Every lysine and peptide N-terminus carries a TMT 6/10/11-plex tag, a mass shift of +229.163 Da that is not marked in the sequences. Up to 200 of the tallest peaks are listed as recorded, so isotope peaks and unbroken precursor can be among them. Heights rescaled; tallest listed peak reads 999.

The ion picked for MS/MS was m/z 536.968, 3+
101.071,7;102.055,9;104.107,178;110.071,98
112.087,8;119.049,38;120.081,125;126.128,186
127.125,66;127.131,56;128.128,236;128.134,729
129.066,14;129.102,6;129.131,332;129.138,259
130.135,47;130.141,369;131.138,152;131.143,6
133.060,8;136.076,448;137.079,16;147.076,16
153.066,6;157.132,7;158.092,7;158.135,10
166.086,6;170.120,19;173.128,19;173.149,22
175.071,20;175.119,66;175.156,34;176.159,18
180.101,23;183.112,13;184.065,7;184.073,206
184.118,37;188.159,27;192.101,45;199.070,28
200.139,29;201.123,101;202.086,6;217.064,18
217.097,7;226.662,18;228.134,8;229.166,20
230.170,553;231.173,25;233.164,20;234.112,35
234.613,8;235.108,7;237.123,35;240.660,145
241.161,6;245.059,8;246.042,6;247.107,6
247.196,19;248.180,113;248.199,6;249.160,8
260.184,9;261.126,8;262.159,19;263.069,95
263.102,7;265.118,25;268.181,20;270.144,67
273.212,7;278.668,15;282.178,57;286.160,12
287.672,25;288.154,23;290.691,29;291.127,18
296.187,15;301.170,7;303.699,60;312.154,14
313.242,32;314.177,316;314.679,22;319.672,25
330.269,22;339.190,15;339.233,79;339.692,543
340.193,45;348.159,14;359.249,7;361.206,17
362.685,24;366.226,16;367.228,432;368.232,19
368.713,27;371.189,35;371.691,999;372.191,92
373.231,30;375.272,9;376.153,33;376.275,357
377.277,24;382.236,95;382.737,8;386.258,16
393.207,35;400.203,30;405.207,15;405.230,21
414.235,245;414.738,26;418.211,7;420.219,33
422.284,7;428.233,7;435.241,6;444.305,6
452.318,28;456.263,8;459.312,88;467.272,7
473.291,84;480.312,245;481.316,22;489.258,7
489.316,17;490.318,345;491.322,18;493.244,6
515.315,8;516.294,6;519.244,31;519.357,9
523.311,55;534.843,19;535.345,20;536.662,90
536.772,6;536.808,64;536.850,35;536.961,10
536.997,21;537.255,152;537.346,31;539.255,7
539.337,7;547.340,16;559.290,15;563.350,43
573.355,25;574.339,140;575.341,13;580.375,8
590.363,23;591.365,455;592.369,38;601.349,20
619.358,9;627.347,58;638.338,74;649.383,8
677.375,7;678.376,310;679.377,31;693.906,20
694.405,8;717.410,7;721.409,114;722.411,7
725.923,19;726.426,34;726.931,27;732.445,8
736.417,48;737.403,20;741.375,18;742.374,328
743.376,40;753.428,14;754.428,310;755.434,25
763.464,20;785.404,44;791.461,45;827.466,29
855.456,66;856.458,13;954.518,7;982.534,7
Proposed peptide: HLM(ox)DIYTNK - 99%
Modified residues: oxidation on M3
Monoisotopic mass: 1607.8747 Da
Explained intensity: 68%
Bond coverage: 8 of 8
Taxon: Plasmodium falciparum
Neutral mass: 1607.882 Da
Termini: one end was not made by the enzyme
Peak assignments:
376.275 → y1
490.318 → y2
591.365 → y3
296.187 → y3++
754.428 → y4
982.534 → y6
367.228 → b1
184.118 → b1++
480.312 → b2
240.660 → b2++
627.347 → b3
314.177 → b3++
742.374 → b4
371.691 → b4++
855.456 → b5
428.233 → b5++
359.249 → y1-NH3
473.291 → y2-NH3
573.355 → y3-H2O
574.339 → y3-NH3
287.672 → y3-NH3++
736.417 → y4-H2O
737.403 → y4-NH3
368.713 → y4-H2O++
563.350 → b3-CH4SO
678.376 → b4-CH4SO
362.685 → b4-H2O++
791.461 → b5-CH4SO
954.518 → b6-CH4SO
339.233 → a1
452.318 → a2
827.466 → a5
536.961 → p+++
237.123 → int(YT-CO)
247.107 → int(YT-H2O)
261.126 → int(LM(ox))
263.069 → int(M(ox)D)
265.118 → int(YT)
376.153 → int(LM(ox)D)
110.071 → H immonium
136.076 → Y immonium
230.170 → cleaved tag
126.128 → reporter
127.125 → reporter
127.131 → reporter
128.128 → reporter
128.134 → reporter
129.131 → reporter
129.138 → reporter
130.135 → reporter
130.141 → reporter
131.138 → reporter
131.143 → reporter
137.079 → Y immonium isotope
231.173 → cleaved tag isotope
241.161 → b2++ isotope
314.679 → b3++ isotope
368.232 → b1 isotope
372.191 → b4++ isotope
377.277 → y1 isotope
481.316 → b2 isotope
491.322 → y2 isotope
575.341 → y3-NH3 isotope
592.369 → y3 isotope
679.377 → b4-CH4SO isotope
743.376 → b4 isotope
755.434 → y4 isotope
856.458 → b5 isotope

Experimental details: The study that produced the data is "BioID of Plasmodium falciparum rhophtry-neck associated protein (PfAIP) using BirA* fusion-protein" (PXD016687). Sample source (organism): Plasmodium falciparum. Recorded for this sample: material: schizont-infected erythrocytes; genotype: PfAIP-2xFKBP-GFP with mCherry-FRB-BirA* ligase; extract: streptavidin enrichment of biotinylated proteins; method: TMT labelling, nanoLC-MS/MS Q Exactive Plus, positive DDA; mixed samples: rapalog-treated and untreated. Cleavage enzyme: trypsin.